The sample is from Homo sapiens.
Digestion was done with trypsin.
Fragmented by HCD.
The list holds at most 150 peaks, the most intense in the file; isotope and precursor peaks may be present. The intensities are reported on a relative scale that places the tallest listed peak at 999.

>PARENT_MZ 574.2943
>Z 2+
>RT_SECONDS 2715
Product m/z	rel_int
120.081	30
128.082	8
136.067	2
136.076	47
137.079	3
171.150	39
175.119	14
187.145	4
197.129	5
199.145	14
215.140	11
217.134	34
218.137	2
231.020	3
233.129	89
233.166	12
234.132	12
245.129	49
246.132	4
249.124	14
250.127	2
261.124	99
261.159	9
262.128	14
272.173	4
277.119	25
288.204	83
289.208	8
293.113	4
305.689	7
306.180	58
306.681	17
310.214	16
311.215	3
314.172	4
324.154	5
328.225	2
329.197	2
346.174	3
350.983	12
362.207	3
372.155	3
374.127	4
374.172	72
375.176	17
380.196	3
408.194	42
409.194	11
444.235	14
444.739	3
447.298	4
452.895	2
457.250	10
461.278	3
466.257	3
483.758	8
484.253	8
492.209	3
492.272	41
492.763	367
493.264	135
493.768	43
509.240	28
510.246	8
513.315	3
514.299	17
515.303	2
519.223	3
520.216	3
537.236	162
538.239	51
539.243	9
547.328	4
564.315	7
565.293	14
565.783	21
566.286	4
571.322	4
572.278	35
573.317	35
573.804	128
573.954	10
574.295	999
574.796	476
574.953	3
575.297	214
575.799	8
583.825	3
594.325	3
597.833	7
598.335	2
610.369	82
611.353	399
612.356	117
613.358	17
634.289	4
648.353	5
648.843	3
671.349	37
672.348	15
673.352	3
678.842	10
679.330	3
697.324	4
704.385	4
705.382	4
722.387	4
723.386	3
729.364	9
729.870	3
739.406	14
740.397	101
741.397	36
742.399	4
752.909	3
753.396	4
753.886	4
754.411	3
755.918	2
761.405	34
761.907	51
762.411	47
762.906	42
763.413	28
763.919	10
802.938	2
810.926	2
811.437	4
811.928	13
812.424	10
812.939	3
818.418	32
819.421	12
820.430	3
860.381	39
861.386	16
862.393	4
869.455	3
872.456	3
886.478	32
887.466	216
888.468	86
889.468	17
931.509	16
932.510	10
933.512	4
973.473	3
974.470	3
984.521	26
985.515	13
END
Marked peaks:
ion	m/z
imm(F)	120.08
imm(Y)	136.08
imm(Y) isotope	137.08
y1+	175.12
int(PF-CO)	217.13
int(PF-CO) isotope	218.14
a2+	233.13
a2+ isotope	234.13
int(PF)	245.13
int(PF) isotope	246.13
int(FE-CO)	249.12
int(FE-CO) isotope	250.13
b2+	261.12
b2+ isotope	262.13
int(FE)	277.12
y2+	288.20
y2+ isotope	289.21
y5++	306.18
y5++ isotope	306.68
int(EPP)	324.15
int(PFE)	374.17
int(PFE) isotope	375.18
a3+	380.20
b3+	408.19
b3+ isotope	409.19
y7++	444.24
y7++ isotope	444.74
y8-H2O++	483.76
y8-NH3++	484.25
y8++	492.76
y8++ isotope	493.26
y8++ 2nd isotope	493.77
a4+	509.24
a4+ isotope	510.25
y4+	514.30
y4+ isotope	515.30
b4-H2O+	519.22
b4+	537.24
b4+ isotope	538.24
b4+ 2nd isotope	539.24
precursor-H2O++	565.29
precursor-NH3++	565.78
precursor-NH3++ isotope	566.29
precursor++	574.30
precursor++ isotope	574.80
precursor++ 2nd isotope	575.30
precursor++ 3rd isotope	575.80
y5-NH3+	594.33
y5+	611.35
y5+ isotope	612.36
y5+ 2nd isotope	613.36
b5+	634.29
int(PFEPPQ[Deamidated])	697.32
y6-H2O+	722.39
y6-H2O+ isotope	723.39
y6+	740.40
y6+ isotope	741.40
y6+ 2nd isotope	742.40
b7+	860.38
b7+ isotope	861.39
b7+ 2nd isotope	862.39
y7-H2O+	869.46
y7+	887.47
y7+ isotope	888.47
y7+ 2nd isotope	889.47
b8+	973.47
b8+ isotope	974.47
y8+	984.52
Rank 1: YPFEPPQ[Deamidated]IR
Estimated probability: 99%
Molecular formula: C55H78N12O15; Cleavages seen: 7 of 8; Species: Homo sapiens; Measured neutral mass: 1146.574 Da